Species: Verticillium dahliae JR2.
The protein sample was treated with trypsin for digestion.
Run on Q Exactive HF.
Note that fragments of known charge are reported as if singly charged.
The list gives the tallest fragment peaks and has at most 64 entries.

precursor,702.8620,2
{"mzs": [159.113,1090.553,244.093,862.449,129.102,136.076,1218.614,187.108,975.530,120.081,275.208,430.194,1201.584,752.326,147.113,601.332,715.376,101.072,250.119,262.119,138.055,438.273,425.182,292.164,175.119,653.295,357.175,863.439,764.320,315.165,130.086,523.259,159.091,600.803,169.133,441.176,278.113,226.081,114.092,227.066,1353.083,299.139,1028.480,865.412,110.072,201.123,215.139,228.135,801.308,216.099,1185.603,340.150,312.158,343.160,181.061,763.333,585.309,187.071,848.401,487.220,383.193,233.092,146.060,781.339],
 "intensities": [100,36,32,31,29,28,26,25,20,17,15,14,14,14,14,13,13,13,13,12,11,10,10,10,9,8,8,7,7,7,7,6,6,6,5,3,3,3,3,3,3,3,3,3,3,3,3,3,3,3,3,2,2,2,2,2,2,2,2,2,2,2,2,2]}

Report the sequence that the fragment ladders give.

Charge 2+ and m/z 702.8620 put the neutral mass of the precursor at 1403.709 Da.

Stepping through the y ions from the C-terminus, beginning from water plus a proton (19.018):
y1 147.113: +128.095 = K
y2 275.208: +128.095 = K
y3 438.273: +163.065 = Y
y4 601.332: +163.059 = Y
y5 715.376: +114.044 = N
y6 862.449: +147.073 = F
y7 975.530: +113.081 = L/I
y8 1090.553: +115.023 = D
y9 1218.614: +128.061 = Q
Gap from the last y ion to MH+: 186.10 = maybe S + V; order not shown

Start at 1.007 (a proton) and follow the b series from the N-terminus:
b2 187.108: +186.101 = maybe S + V; order not shown
b3 315.165: +128.057 = Q
b4 430.194: +115.029 = D

These singly charged ions give only part of the sequence: <gap 186.101>QDLFNYYKK. L is written for L/I.

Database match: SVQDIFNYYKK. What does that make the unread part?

Gap 186.101 -> SV (186.100)
Whole peptide: calculated 1403.709 Da, measured 1403.709.

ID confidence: confident
Peak identities: 147.113 y(1) | 275.208 y(2) | 438.273 y(3) | 601.332 y(4) | 715.376 y(5) | 862.449 y(6) | 975.530 y(7) | 1090.553 y(8) | 1218.614 y(9) | 187.108 b(2) | 315.165 b(3) | 430.194 b(4) | 129.102 y(1)-H2O | 130.086 y(1)-NH3 | 1201.584 y(9)-NH3 | 600.803 y(9)-H2O++ | 159.113 a(2) | 216.099 int. QD-CO | 228.135 int. VQ | 244.093 int. QD | 250.119 int. NY-CO | 262.119 int. FN | 278.113 int. NY | 292.164 int. YK | 343.160 int. VQD | 357.175 int. QDI | 425.182 int. FNY | 441.176 int. NYY | 101.072 imm(Q) | 120.081 imm(F) | 136.076 imm(Y)